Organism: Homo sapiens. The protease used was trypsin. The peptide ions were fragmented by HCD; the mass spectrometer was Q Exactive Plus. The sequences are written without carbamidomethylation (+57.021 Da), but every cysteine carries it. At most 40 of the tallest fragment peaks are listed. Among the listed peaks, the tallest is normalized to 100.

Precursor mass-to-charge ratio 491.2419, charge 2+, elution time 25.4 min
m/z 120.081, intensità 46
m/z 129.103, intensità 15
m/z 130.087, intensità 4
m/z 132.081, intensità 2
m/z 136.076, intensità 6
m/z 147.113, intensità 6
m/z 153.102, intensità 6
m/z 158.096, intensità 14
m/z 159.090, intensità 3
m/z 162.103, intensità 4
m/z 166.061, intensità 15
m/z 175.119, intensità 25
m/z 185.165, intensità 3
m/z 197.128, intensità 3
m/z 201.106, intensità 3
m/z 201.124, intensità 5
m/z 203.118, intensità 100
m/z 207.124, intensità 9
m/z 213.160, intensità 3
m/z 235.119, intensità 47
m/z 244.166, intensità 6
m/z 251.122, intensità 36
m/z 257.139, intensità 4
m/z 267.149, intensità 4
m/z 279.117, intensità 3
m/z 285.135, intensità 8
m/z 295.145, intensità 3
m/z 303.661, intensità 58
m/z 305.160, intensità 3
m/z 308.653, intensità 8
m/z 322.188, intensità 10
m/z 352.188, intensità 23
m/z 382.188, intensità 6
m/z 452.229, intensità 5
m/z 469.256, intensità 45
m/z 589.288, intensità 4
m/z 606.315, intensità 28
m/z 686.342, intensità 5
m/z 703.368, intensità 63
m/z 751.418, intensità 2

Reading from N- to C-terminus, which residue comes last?
Arginine (R)

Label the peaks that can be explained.
175.12 → y1
322.19 → y2
469.26 → y3
606.32 → y4
303.66 → y4^2
703.37 → y5
352.19 → y5^2
279.12 → b2
305.16 → y2-NH3
452.23 → y3-NH3
589.29 → y4-NH3
295.15 → y4-NH3^2
686.34 → y5-NH3
251.12 → a2
207.12 → PH-CO internal
235.12 → PH internal
257.14 → HF-CO internal
285.14 → HF internal
382.19 → PHF internal
120.08 → imm(F)

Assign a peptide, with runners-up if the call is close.
FMPHFFR (confidence 0.99)

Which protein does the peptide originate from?
Plasminogen activator inhibitor 1 (SERPINE1, P05121), residues 132 to 138.

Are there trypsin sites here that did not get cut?
None.

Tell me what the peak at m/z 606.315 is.
The ion y4 accounts for m/z 606.315: the last 4 residues (HFFR), charge 1+.

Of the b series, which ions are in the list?
b2.